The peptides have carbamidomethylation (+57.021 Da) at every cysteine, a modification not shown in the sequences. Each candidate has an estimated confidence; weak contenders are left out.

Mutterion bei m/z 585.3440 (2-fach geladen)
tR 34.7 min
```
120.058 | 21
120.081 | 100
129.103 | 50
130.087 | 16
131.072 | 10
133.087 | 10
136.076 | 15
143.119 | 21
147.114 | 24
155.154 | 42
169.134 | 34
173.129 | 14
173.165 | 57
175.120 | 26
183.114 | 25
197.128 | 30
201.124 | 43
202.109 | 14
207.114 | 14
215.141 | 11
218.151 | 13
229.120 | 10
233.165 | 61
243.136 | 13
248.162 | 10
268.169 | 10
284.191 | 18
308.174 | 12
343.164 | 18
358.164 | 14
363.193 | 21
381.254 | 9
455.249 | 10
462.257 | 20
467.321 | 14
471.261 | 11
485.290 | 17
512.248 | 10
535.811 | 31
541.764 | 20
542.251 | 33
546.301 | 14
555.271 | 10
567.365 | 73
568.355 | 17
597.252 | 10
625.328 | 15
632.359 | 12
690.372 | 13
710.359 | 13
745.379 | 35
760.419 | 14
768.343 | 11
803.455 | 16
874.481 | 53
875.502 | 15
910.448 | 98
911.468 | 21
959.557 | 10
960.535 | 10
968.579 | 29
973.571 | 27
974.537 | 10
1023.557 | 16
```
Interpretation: VPVALVVDETK (confidence 99%)
Modified residues: none; Molecular formula: C53H92N12O17; Precursor mass error: +2.7 ppm; Bonds covered: 7 of 10; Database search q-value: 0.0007; Observed mass: 1168.673 Da; Order not fixed by the main ion series: V6-E9
Peak identities:
y1-H2O	129.103
y1-NH3	130.087
y1	147.114
a2	169.134
b2	197.128
y2	248.162
y10^2+	535.811
y6	690.372
y7	803.455
y8	874.481
y9	973.571

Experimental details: Protease used: trypsin. Which instrument and fragmentation? LTQ Orbitrap Elite and HCD.